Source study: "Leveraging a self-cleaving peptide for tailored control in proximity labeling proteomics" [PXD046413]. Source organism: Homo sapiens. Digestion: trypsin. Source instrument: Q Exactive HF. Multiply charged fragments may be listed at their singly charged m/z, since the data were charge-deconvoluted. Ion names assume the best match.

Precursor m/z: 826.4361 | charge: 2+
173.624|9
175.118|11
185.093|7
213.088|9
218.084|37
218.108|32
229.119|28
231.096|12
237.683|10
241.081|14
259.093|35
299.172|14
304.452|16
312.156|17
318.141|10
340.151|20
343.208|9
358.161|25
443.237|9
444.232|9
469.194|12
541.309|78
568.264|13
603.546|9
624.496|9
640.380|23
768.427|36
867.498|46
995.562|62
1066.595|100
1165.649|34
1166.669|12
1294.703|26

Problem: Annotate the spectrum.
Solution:
y1 +R: 175.118
y3 +PA: 343.208
y5 +PT: 541.309
y6 +V: 640.380
y7 +Q: 768.427
y8 +V: 867.498
y9 +Q: 995.562
y10 +A: 1066.595
y11 +V: 1165.649
y12 +E: 1294.703
b2 +EE: 259.093
b3 +V: 358.161
b2-H2O: 241.081
b3-H2O: 340.151
b4-H2O: 469.194
b5-H2O: 568.264
a2: 231.096
internal EV: 229.119
internal VAQ: 299.172

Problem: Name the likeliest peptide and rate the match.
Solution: EEVEVAQVQVPTPAR - 0.99

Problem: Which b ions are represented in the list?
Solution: b2 and b3.

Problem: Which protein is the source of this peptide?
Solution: tRNA (guanine(27)-N(2))-dimethyltransferase (TRMT1L, Q7Z2T5), residues 15 to 29.

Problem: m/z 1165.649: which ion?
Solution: For m/z 1165.649, the assignment is y11: the last 11 residues (VAQVQVPTPAR), charge 1+.